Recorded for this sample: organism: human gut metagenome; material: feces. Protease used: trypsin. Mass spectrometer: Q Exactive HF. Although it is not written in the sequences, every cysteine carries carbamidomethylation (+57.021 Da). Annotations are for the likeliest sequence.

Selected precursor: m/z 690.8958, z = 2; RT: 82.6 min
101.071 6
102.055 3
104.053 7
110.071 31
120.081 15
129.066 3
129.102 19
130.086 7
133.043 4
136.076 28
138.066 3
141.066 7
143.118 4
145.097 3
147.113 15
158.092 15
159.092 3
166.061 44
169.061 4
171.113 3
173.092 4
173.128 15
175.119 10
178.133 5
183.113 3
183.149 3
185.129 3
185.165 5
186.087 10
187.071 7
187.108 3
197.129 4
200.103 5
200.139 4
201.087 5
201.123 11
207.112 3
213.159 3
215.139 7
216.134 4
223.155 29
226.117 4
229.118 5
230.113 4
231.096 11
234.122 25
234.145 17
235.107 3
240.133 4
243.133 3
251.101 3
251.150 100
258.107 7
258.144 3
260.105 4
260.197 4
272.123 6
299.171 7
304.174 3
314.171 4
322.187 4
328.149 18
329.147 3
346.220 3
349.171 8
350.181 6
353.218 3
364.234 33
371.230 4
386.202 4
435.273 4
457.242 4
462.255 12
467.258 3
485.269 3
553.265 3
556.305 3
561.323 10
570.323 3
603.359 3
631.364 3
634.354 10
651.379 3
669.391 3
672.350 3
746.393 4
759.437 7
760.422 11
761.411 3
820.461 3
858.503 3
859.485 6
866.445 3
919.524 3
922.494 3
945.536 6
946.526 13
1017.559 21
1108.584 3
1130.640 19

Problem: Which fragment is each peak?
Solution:
y1 +K	147.113
y2 +S	234.145
y3 +D	349.171
y4 +L	462.255
y5 +V	561.323
y7 +AQ	760.422
y8 +V	859.485
y9 +S	946.526
y10 +A	1017.559
y11 +L	1130.640
y12 2+ +H	634.354
b2 +IH	251.150
b3 +L	364.234
b4 +A	435.273
b8	820.461
y1-H2O	129.102
y1-NH3	130.086
y2-H2O	216.134
y6-NH3	672.350
b3-H2O	346.220
b6-H2O	603.359
a2	223.155
internal-VA-CO	143.118
internal-VA	171.113
internal-LA	185.129
internal-VL-CO	185.165
internal-SV	187.108
internal-AQ	200.103
internal-LD-CO	201.123
internal-VL	213.159
internal-LD	229.118
internal-ASV-H2O	240.133
internal-ASV	258.144
internal-VAQ	299.171
internal-HLA	322.187
internal-LASV	371.230
internal-SVAQ	386.202
Imm-Q	101.071
Imm-H	110.071

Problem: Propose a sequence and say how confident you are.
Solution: IHLASVAQVLDSK
Probability correct: 99%
Not ruled out: none close